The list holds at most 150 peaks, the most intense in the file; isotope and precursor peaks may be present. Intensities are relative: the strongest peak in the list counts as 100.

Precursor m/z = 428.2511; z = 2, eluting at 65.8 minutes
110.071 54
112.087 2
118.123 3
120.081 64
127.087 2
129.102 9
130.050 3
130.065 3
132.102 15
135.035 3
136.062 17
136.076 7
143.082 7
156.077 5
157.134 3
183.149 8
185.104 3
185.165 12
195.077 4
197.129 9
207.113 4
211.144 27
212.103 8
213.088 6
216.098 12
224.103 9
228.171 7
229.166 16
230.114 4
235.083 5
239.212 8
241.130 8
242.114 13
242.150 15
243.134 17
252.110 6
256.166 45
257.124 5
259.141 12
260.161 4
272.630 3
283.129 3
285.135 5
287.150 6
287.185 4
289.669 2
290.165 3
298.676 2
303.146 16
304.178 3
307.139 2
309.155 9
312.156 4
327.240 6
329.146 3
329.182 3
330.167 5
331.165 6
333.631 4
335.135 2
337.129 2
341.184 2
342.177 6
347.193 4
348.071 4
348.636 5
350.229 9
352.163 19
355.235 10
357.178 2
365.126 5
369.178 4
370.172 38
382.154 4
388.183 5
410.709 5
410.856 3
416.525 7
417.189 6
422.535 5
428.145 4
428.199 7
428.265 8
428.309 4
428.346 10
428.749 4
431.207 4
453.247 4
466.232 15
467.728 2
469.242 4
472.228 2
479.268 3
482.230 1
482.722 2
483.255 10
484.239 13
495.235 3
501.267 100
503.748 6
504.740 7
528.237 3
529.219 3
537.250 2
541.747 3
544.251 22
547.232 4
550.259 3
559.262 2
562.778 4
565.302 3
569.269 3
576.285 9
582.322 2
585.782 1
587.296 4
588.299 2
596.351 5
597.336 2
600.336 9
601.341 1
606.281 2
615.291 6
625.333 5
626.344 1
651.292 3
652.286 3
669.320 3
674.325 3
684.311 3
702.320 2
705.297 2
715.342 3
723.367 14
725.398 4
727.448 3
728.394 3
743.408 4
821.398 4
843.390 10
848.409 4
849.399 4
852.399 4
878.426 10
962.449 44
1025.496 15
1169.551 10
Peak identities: y1 132.102 | y2 260.161 | y3 347.193 | y5 501.267 | y6 600.336 | b2 143.082 | b3 256.166 | b4 355.235 | y2-18 242.150 | y2-17 243.134 | y3-18 329.182 | y3-17 330.167 | y5-18 483.255 | y5-17 484.239 | y6-18 582.322 | a3 228.171 | a4 327.240 | int PGS-18 224.103 | int PGS 242.114 | int VPGS 341.184 | int PGSQ 370.172 | y6+i 601.341
Assignment: AAIVPGSQL
Est. probability: 99%
Alternatives: none in contention
Modified residues: none | Elemental formula: C38H66N10O12 | Calculated monoisotopic mass: 854.4862 Da | Error: +1.7 ppm | Bonds covered: 6 of 8 | Source protein: Interleukin-15 receptor subunit alpha (IL15RA, Q13261) | Observed mass: 854.488 Da

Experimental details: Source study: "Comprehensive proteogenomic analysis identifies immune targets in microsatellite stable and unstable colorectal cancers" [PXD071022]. This one is from Homo sapiens. Conditions of this sample: material: primary tumor tissue (large intestine); clinical group: colorectal adenocarcinoma; extract: HLA class I peptides (W6/32 immunoprecipitation). No protease digestion was performed before the peptides were measured. What were the spectra measured on? Orbitrap Ascend.